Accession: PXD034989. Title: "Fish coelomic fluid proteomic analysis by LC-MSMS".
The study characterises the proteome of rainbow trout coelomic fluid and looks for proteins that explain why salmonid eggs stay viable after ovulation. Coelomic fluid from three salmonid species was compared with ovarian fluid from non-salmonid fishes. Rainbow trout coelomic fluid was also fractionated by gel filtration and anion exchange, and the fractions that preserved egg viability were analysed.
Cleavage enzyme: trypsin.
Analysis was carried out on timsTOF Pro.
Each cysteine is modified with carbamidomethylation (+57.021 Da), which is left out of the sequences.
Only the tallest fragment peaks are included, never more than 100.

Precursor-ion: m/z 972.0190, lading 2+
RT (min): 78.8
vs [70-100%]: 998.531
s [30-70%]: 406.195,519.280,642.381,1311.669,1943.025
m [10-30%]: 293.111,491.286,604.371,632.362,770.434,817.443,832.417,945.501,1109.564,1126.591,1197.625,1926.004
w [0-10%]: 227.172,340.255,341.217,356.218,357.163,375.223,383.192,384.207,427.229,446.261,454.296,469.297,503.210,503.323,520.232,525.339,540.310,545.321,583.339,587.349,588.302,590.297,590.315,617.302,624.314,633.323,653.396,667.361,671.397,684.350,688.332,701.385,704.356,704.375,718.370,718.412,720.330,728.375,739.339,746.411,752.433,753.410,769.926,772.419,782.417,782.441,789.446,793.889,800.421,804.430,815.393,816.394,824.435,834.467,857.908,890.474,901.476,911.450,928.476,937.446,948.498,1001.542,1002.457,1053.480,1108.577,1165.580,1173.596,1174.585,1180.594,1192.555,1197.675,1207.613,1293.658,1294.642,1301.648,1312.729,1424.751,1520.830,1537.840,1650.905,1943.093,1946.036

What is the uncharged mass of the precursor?
1942.023 Da = 2 × (m/z − 1.00728).

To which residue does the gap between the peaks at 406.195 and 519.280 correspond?
A residue mass of 113.084, that of leucine or isoleucine (L/I), matches the observed gap of 113.085.

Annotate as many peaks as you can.
375.223  y3
446.261  y4
545.321  y5
642.381  y6
770.434  y7
901.476  y8
998.531  y9
1126.591  y10
1197.625  y11
1311.669  y12
1424.751  y13
1537.840  y14
1650.905  y15
890.474  y16^2+
293.111  b2
406.195  b3
519.280  b4
632.362  b5
746.411  b6
817.443  b7
945.501  b8
1173.596  b10
1301.648  b11
752.433  y7-H2O
753.410  y7-NH3
1108.577  y10-H2O
1109.564  y10-NH3
1180.594  y11-NH3
590.315  y11-H2O^2+
1293.658  y12-H2O
1294.642  y12-NH3
704.375  y13-NH3^2+
1520.830  y14-NH3
800.421  b7-NH3
928.476  b8-NH3
491.286  a4
604.371  a5
718.412  a6
789.446  a7
1943.025  prec
341.217  int LIN
356.218  int ELL
383.192  int PVAD
427.229  int INAQ
469.297  int ELLI
624.314  int PMQPVA

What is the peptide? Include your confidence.
YELLINAQPMQPVADLK, 99%

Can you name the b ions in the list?
b2, b3, b4, b5, b6, b7, b8, b10 and b11.

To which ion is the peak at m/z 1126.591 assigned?
You are looking at y10 at m/z 1126.591, which corresponds to the last 10 residues (QPMQPVADLK), charge 1+.

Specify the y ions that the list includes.
y3, y4, y5, y6, y7, y8, y9, y10, y11, y12, y13, y14, y15 and y16.